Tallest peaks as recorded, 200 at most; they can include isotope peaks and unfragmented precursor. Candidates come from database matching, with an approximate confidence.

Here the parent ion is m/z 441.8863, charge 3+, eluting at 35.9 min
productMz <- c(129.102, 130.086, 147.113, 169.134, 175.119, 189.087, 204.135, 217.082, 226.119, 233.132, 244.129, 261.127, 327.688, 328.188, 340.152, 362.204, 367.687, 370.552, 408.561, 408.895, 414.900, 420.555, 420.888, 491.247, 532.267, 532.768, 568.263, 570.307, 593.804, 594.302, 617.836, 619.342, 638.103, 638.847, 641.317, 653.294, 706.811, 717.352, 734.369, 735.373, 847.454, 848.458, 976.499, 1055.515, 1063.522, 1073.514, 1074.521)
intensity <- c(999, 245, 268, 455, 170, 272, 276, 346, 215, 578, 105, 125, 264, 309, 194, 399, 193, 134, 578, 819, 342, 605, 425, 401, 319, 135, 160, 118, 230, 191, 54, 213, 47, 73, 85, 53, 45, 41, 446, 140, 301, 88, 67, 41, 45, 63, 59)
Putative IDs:
- M(ox)ISEIDKEGTGK: 0.99
Modifications: oxidation on M1
Chemical formula: C54H94N14O22S
Bonds covered: 9 of 11
From protein: Centrin-2 (CETN2, P41208)
Position in protein: 72-83
Neutral mass: 1322.637 Da
Order taken from the database: M1-I2, G9-T10
Labelled peaks: 129.102 [y1-H2O]; 130.086 [y1-NH3]; 147.113 [y1]; 204.135 [y2]; 233.132 [a2]; 261.127 [b2]; 362.204 [y4]; 367.687 [y7^2]; 420.555 [precursor-CH4SO^3]; 420.888 [precursor-CH4SO^3 13C]; 491.247 [y5]; 532.267 [y10^2]; 532.768 [y10^2 13C]; 619.342 [y6]; 641.317 [b6-CH4SO]; 734.369 [y7]; 735.373 [y7 13C]; 847.454 [y8]; 848.458 [y8 13C]; 976.499 [y9]; 1063.522 [y10]

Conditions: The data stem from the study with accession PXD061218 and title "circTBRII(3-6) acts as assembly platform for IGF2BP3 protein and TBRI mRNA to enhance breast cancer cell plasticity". The sample originates from Homo sapiens. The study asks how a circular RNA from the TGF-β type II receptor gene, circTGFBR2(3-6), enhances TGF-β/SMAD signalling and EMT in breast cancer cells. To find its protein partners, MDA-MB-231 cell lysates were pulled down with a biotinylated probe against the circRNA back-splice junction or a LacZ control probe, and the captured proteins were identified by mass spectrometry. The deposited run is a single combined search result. Experimental condition: strain: MDA-MB-231; material: cell lysate; extract: RNA pull-down with biotinylated antisense probe, on-bead tryptic digest. Protein cleavage by trypsin. How were the spectra acquired? On Orbitrap Exploris 480, using HCD.